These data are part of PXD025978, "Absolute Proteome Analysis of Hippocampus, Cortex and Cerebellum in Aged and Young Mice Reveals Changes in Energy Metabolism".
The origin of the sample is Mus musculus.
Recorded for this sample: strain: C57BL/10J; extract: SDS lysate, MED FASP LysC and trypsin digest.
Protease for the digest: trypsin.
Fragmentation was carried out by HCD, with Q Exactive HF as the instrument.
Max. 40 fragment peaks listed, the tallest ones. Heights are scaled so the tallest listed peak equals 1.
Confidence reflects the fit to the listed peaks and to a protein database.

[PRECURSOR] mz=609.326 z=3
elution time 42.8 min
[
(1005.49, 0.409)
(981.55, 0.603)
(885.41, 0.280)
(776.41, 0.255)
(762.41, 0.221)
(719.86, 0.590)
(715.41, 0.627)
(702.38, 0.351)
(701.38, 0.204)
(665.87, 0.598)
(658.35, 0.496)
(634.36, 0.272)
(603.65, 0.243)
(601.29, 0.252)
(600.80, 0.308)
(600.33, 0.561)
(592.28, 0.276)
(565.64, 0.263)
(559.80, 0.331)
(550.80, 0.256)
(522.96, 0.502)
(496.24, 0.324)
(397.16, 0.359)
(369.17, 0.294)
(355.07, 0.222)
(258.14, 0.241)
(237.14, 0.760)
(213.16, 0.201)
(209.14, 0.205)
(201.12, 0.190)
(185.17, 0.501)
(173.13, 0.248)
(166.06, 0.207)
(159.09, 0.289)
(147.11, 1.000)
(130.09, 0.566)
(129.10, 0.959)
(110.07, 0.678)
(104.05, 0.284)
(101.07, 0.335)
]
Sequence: MGAHVVLTARSEEGLQK - 90%
Molecular formula: C77H132N24O25S; Calculated mass: 1824.9516 Da; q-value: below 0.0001; Neutral mass: 1824.956 Da; Stretches of unproven order: G2-A3, V6-L7, T8-G14
Peak annotations: 147.11: y1, 559.80: y10(2+), 665.87: y12(2+), 715.41: y13(2+), 522.96: y14(3+), 565.64: y16(3+), 397.16: b4, 496.24: b5, 719.86: b14(2+), 776.41: b15(2+), 129.10: y1-H2O, 130.09: y1-NH3, 258.14: y2-NH3, 550.80: y10-H2O(2+), 369.17: a4, 603.65: prec-NH3(3+), 185.17: VL-CO internal, 209.14: HV-CO internal, 213.16: VL internal, 237.14: HV internal, 101.07: immonium Q, 104.05: immonium M, 110.07: immonium H